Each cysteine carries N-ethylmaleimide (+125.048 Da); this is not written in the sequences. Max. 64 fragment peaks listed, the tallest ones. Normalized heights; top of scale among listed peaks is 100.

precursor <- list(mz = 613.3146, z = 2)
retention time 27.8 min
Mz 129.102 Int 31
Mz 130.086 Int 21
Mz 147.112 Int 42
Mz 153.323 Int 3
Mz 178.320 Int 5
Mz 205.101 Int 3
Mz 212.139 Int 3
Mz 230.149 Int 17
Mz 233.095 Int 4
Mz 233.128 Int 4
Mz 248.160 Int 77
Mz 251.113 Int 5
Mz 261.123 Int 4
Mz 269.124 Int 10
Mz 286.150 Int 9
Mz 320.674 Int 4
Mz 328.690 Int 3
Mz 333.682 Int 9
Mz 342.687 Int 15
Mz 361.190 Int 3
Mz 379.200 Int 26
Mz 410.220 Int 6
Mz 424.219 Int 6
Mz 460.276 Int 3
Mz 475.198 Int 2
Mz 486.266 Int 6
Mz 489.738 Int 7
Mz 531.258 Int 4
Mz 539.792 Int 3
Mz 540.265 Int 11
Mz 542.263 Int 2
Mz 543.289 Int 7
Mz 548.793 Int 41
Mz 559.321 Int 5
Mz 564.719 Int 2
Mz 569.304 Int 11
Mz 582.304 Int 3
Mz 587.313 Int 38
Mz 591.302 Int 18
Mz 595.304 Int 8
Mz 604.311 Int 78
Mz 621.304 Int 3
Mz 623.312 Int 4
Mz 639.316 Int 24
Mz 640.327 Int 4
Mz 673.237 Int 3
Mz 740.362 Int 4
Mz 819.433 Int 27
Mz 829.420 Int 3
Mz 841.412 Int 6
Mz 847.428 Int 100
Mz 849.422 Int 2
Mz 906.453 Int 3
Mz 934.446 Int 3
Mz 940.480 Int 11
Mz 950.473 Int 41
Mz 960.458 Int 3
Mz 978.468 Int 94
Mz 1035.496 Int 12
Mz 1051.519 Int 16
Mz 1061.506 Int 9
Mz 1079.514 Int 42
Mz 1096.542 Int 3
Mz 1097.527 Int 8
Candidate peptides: {"ERVTTPYMTK": "99%"}
PTMs: none; Monoisotopic mass: 1224.6173 Da; Precursor error: -2.1 ppm; Matched intensity: 89%; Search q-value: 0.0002; Precursor neutral mass: 1224.615 Da; Residues the ladder does not order: none
Peak annotations:
Mz 129.102 Int 31 <y1-H2O>
Mz 130.086 Int 21 <y1-NH3>
Mz 147.112 Int 42 <y1>
Mz 153.323 Int 3 <n/a>
Mz 178.320 Int 5 <n/a>
Mz 205.101 Int 3 <int MT-CO>
Mz 212.139 Int 3 <n/a>
Mz 230.149 Int 17 <y2-H2O>
Mz 233.095 Int 4 <int MT>
Mz 233.128 Int 4 <int PY-CO>
Mz 248.160 Int 77 <y2>
Mz 251.113 Int 5 <n/a>
Mz 261.123 Int 4 <int PY>
Mz 269.124 Int 10 <b2-NH3>
Mz 286.150 Int 9 <b2>
Mz 320.674 Int 4 <n/a>
Mz 328.690 Int 3 <n/a>
Mz 333.682 Int 9 <b6-H2O^2>
Mz 342.687 Int 15 <b6^2>
Mz 361.190 Int 3 <y3-H2O>
Mz 379.200 Int 26 <y3>
Mz 410.220 Int 6 <n/a>
Mz 424.219 Int 6 <b7^2>
Mz 460.276 Int 3 <n/a>
Mz 475.198 Int 2 <n/a>
Mz 486.266 Int 6 <b4>
Mz 489.738 Int 7 <b8^2>
Mz 531.258 Int 4 <b9-H2O^2>
Mz 539.792 Int 3 <y9-H2O^2>
Mz 540.265 Int 11 <b9^2>
Mz 542.263 Int 2 <y4>
Mz 543.289 Int 7 <n/a>
Mz 548.793 Int 41 <y9^2>
Mz 559.321 Int 5 <a5>
Mz 564.719 Int 2 <n/a>
Mz 569.304 Int 11 <b5-H2O>
Mz 582.304 Int 3 <n/a>
Mz 587.313 Int 38 <b5>
Mz 591.302 Int 18 <n/a>
Mz 595.304 Int 8 <n/a>
Mz 604.311 Int 78 <parent-H2O^2>
Mz 621.304 Int 3 <y5-H2O>
Mz 623.312 Int 4 <n/a>
Mz 639.316 Int 24 <y5>
Mz 640.327 Int 4 <n/a>
Mz 673.237 Int 3 <n/a>
Mz 740.362 Int 4 <y6>
Mz 819.433 Int 27 <a7>
Mz 829.420 Int 3 <b7-H2O>
Mz 841.412 Int 6 <y7>
Mz 847.428 Int 100 <b7>
Mz 849.422 Int 2 <n/a>
Mz 906.453 Int 3 <n/a>
Mz 934.446 Int 3 <n/a>
Mz 940.480 Int 11 <y8>
Mz 950.473 Int 41 <a8>
Mz 960.458 Int 3 <b8-H2O>
Mz 978.468 Int 94 <b8>
Mz 1035.496 Int 12 <n/a>
Mz 1051.519 Int 16 <a9>
Mz 1061.506 Int 9 <b9-H2O>
Mz 1079.514 Int 42 <b9>
Mz 1096.542 Int 3 <n/a>
Mz 1097.527 Int 8 <n/a>

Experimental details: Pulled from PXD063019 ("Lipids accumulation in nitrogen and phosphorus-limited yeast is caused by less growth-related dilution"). Organisms in this study: Yarrowia lipolytica and Rhodotorula toruloides. The sample: strain: IFO0880; material: cells; method: label-free data-dependent acquisition, Orbitrap Fusion Lumos. Digested with trypsin. These are HCD spectra.